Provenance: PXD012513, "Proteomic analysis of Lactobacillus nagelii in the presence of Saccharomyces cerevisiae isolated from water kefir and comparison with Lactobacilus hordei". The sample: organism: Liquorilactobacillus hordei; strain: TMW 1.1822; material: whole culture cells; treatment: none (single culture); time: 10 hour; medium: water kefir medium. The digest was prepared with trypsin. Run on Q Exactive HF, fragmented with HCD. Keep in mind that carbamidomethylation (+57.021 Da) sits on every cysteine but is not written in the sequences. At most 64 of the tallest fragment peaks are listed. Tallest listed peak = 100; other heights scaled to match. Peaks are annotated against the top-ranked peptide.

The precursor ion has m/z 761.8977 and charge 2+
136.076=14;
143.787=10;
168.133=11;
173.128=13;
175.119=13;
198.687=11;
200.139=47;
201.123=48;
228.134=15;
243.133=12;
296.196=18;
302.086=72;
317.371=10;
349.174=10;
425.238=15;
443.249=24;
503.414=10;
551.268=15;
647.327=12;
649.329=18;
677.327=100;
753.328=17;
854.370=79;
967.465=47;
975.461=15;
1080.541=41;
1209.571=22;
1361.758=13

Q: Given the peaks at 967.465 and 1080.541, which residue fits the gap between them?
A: The step is 113.076; leucine or isoleucine (L/I) has residue mass 113.084 and matches it.

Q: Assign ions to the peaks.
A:
349.174 → y3
551.268 → y5
753.328 → y7
854.370 → y8
967.465 → y9
1080.541 → y10
1209.571 → y11
201.123 → b2
443.249 → b4
296.196 → b3-H2O
425.238 → b4-H2O
173.128 → a2
243.133 → int. IE

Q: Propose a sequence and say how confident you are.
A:
1. ISIELLTSDTTDSK [secure, 99%]

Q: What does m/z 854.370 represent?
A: The ion at m/z 854.370 is y8, corresponding to the last 8 residues (TSDTTDSK), charge 1+.

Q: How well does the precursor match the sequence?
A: m/z calculated: 761.8960. Resulting error: +2.3 ppm.

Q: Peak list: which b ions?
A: b2 and b4.

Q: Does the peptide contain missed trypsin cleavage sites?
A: Zero.